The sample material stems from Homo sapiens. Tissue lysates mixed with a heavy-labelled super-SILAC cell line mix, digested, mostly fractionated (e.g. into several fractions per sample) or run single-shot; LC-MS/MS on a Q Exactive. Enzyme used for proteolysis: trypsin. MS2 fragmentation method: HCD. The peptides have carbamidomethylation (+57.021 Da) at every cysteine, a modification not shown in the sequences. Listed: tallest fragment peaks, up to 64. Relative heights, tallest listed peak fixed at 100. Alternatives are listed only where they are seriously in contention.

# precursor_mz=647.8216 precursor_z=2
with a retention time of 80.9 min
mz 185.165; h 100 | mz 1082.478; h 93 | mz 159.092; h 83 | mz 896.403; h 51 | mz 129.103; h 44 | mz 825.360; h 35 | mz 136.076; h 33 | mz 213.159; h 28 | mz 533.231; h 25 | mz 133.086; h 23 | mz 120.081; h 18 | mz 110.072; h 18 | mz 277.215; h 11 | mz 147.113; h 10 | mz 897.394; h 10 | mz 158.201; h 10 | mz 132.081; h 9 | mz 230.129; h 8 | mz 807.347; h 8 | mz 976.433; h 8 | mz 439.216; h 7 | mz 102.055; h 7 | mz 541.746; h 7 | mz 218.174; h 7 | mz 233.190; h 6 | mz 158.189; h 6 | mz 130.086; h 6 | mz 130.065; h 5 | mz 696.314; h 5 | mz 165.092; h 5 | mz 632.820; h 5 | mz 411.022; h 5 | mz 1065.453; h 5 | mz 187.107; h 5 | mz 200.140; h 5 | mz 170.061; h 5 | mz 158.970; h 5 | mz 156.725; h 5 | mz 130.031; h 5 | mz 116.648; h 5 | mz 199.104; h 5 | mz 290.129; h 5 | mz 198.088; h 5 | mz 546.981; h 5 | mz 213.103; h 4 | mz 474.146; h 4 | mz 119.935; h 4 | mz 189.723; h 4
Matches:
1. VIWAEQ(deam)QYEK: toss-up
2. VIWAEQQ(deam)YEK: toss-up
The peaks do not settle the modification site.
Protein match: Neuroendocrine convertase 1 (PCSK1, P29120)
Position in protein: 96-105
Measured neutral mass: 1293.629 Da
What each peak is, assuming the first:
185.17 → a2
1082.48 → y8
159.09 → W immonium
896.40 → y7
129.10 → y1-H2O
825.36 → y6
136.08 → Y immonium
213.16 → b2
533.23 → y8-NH3++
147.11 → y1
807.35 → y6-H2O
439.22 → y3
102.06 → E immonium
541.75 → y8++
130.09 → y1-NH3
696.31 → y5
1065.45 → y8-NH3